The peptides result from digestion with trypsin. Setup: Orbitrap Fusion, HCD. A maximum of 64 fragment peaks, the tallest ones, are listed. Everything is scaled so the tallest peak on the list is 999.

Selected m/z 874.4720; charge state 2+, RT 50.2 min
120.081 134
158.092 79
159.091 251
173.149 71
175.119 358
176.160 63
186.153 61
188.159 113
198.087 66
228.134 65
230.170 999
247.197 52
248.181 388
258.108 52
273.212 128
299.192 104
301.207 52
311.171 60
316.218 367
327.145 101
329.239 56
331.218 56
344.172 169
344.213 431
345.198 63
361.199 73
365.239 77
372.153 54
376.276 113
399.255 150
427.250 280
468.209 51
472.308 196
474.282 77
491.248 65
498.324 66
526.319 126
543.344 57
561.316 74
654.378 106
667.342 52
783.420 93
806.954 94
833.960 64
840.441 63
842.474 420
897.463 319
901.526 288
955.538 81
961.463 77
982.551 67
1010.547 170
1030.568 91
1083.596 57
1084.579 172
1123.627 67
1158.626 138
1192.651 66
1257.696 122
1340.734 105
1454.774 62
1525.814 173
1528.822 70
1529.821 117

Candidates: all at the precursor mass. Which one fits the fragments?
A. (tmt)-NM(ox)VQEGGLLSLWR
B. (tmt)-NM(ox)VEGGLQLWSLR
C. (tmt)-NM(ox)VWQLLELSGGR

The answer is A, (tmt)-NM(ox)VQEGGLLSLWR. b and y ions that find a matching peak: 11 for A, 6 for B and 5 for C.

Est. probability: 99%
Fragment ions: 230.170 is intact tag | 344.213 is b1 | 842.474 is prec-CH4SO²⁺ | 316.218 is a1 | 175.119 is y1 | 897.463 is b7-CH4SO | 901.526 is y8 | 427.250 is b2-CH4SO | 159.091 is imm. W | 1010.547 is b8-CH4SO | 344.172 is y2-NH3 | 1158.626 is y10 | 526.319 is b3-CH4SO | 1257.696 is y11 | 654.378 is b4-CH4SO | 1340.734 is y12-CH4SO | 783.420 is b5-CH4SO | 1030.568 is y9 | 158.092 is y1-NH3 | 961.463 is b7 | 474.282 is y3 | 561.316 is y4 | 361.199 is y2 | 1123.627 is b9-CH4SO | 228.134 is int(GGL) | 491.248 is b2 | 840.441 is b6-CH4SO | 372.153 is int(QEGG)